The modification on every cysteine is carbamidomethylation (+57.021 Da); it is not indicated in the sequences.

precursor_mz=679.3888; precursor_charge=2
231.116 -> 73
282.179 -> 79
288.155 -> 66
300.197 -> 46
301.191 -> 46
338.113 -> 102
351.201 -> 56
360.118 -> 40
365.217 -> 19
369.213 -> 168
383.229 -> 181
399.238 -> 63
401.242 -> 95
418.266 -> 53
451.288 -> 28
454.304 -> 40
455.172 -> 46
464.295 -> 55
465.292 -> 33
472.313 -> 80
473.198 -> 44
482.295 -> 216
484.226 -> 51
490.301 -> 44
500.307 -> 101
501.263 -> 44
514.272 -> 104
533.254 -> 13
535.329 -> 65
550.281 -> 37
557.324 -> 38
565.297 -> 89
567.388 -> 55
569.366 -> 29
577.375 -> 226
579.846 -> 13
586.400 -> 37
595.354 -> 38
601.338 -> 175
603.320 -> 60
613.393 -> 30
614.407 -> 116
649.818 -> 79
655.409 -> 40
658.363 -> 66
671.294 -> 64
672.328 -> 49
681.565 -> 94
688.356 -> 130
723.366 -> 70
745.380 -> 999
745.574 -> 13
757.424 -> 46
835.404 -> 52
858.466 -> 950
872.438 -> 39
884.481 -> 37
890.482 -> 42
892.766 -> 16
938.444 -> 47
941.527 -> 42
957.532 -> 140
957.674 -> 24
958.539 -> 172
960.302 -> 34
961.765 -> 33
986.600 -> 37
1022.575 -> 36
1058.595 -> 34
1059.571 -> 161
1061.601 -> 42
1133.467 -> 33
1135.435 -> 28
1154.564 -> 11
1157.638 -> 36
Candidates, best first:
* LSVTVIGSPITDR: 99%
Calculated monoisotopic mass: 1356.7613 Da; Precursor error: +1.3 ppm; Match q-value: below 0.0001; Order not fixed by the main ion series: L1-S2, P9-R13
What each peak is:
- y5, 601.34
- y6, 688.36
- y7, 745.38
- y8, 858.47
- y9, 957.53
- y10, 1058.60
- y11, 1157.64
- b3, 300.20
- b4, 401.24
- b5, 500.31
- b6, 613.39
- b3-H2O, 282.18
- b4-H2O, 383.23
- b5-H2O, 482.30
- a5, 472.31
- int(SVT), 288.16

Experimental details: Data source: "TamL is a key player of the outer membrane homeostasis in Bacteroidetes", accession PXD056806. Taxon: Flavobacterium johnsoniae. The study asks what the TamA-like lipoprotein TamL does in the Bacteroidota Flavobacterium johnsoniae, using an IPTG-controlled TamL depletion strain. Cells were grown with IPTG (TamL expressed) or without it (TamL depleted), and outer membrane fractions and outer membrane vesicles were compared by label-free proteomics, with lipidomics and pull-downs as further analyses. The peptides result from digestion with trypsin. The instrument used was timsTOF Pro.